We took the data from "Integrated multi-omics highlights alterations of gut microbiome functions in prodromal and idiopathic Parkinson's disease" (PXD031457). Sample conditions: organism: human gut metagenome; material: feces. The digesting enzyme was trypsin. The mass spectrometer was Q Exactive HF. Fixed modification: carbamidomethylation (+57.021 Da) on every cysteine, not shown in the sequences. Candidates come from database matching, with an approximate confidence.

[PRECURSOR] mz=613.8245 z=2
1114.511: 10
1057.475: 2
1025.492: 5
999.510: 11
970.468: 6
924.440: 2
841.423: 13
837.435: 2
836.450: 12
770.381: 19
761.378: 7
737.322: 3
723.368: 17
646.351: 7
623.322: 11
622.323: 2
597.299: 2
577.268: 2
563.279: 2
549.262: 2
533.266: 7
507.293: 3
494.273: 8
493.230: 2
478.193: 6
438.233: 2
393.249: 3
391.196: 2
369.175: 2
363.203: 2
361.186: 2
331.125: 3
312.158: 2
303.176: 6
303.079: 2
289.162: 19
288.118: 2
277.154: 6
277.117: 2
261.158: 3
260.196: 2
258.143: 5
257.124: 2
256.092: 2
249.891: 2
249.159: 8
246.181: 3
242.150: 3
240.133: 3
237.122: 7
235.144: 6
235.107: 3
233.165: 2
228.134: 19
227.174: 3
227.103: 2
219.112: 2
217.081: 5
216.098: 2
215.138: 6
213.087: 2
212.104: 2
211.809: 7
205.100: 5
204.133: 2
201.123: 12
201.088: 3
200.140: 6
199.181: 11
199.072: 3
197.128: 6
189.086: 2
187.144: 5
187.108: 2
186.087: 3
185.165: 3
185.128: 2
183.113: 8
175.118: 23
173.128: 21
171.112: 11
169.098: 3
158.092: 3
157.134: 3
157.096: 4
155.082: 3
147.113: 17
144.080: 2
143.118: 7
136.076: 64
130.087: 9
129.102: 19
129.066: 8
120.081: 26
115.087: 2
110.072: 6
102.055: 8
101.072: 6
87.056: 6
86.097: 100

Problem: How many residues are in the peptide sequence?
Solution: Its length is 11 residues.

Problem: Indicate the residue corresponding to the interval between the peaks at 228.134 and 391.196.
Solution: The residue matching the gap of 163.062 is tyrosine (Y), residue mass 163.063.

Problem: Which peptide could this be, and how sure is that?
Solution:
* AGVYLTDNFVK - 0.99

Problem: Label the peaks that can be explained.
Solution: 86.097 imm L/I, 87.056 imm N, 101.072 a2, 120.081 imm F, 129.066 b2, 129.102 y1-H2O, 130.087 y1-NH3, 136.076 imm Y, 147.113 y1, 157.096 int GV, 187.144 int LT-CO, 189.086 int TD-CO, 197.128 int LT-H2O, 199.072 int TD-H2O, 200.140 a3, 215.138 int LT, 217.081 int TD, 228.134 b3, 246.181 y2, 249.159 int YL-CO, 277.154 int YL, 331.125 int TDN, 361.186 int NFV, 363.203 a4, 391.196 b4, 393.249 y3, 478.193 int TDNF, 493.230 int YLTD, 507.293 y4, 622.323 y5, 723.368 y6, 836.450 y7, 999.510 y8

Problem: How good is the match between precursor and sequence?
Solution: The error is +0.1 ppm, given a calculated m/z of 613.8244.